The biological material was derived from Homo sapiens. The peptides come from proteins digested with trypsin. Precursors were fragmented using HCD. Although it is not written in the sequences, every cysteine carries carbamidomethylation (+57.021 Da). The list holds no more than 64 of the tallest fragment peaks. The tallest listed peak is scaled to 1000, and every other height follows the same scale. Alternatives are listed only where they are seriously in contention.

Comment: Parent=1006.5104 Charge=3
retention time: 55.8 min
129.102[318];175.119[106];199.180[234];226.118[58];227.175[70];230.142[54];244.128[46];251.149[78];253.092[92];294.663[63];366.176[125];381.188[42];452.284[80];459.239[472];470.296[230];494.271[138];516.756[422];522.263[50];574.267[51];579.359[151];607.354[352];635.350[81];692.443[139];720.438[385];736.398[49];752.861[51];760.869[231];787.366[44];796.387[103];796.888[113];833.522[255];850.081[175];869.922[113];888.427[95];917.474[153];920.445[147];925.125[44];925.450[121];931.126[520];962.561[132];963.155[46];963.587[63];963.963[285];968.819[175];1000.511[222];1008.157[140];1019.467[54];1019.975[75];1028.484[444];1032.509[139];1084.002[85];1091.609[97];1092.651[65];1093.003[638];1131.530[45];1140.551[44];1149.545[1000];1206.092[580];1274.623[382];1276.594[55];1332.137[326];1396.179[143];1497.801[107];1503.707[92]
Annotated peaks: y1 = 175.119, a2 = 199.180, b2 = 227.175, y3++ = 230.142, int(KD) = 244.128, int(HL) = 251.149, int(DH) = 253.092, y4++ = 294.663, int(DHL) = 366.176, int(KDH) = 381.188, b4-H2O = 452.284, y7++ = 459.239, b4 = 470.296, int(IKDH) = 494.271, y8++ = 516.756, y9++ = 574.267, a5 = 579.359, b5 = 607.354, a6 = 692.443, b6 = 720.438, y12++ = 760.869, y6-NH3 = 787.366, y13++ = 796.387, y13++ isotope = 796.888, b7 = 833.522, y14++ = 869.922, y22+++ = 888.427, y7 = 917.474, y15++ = 920.445, y23+++ = 931.126, b8 = 962.561, y16++ = 963.963, y24+++ = 968.819, precursor-H2O+++ = 1000.511, y17-NH3++ = 1019.975, y17++ = 1028.484, y8 = 1032.509, y18-H2O++ = 1084.002, b9 = 1091.609, y18++ = 1093.003, y19++ = 1149.545, y20++ = 1206.092, y21++ = 1274.623, y22++ = 1332.137, y23++ = 1396.179, b13 = 1497.801, y12-NH3 = 1503.707
Proposed peptide: IIKDHLLEESTFAPYIDDLSEEQRR (confident, 99%)
Formula: C133H209N35O45 | Theoretical neutral mass: 3016.5142 Da | Mass error: -1.6 ppm | Cleavages seen: 19 of 24 | Source protein: Reticulon-1 (RTN1, Q16799) | Location: 249-273 | Protein's organism: Homo sapiens | Precursor neutral mass: 3016.509 Da | Order taken from the database: P14-I16, L19-E21, Q23-R24